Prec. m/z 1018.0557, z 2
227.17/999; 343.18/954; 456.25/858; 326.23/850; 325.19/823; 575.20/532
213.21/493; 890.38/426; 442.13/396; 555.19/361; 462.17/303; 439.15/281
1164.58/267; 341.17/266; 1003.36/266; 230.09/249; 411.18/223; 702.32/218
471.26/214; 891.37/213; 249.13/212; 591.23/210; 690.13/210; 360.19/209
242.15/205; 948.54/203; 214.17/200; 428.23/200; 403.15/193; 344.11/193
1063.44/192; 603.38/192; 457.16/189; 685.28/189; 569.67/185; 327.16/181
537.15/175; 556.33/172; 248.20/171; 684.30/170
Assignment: LTQLVFIGTDLNEETITK (probable)
Mods: none
Molecular formula: C91H151N21O31
Error: +4.1 ppm
Intensity explained: 42%
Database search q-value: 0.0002
Measured neutral mass: 2034.097 Da
Residues whose order the peaks leave open: L1-Q3, I7-E13, T15-I16, T17-K18
Assignments:
ion	m/z
y2	248.20
y4	462.17
y5	591.23
b3	343.18
b4	456.25
b5	555.19
b6	702.32
y2-H2O	230.09
b3-H2O	325.19
b4-NH3	439.15
b5-H2O	537.15
b6-H2O	684.30
b6-NH3	685.28
a4	428.23
b4 isotope	457.16
b5 isotope	556.33

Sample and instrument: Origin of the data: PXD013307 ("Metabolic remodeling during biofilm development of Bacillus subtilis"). Sample source (organism): Bacillus subtilis subsp. subtilis NCIB 3610 = ATCC 6051 = DSM 10. Digestion was done with trypsin. Fragmentation used: HCD. Low-resolution MS/MS; allow 0.5 m/z on fragment masses.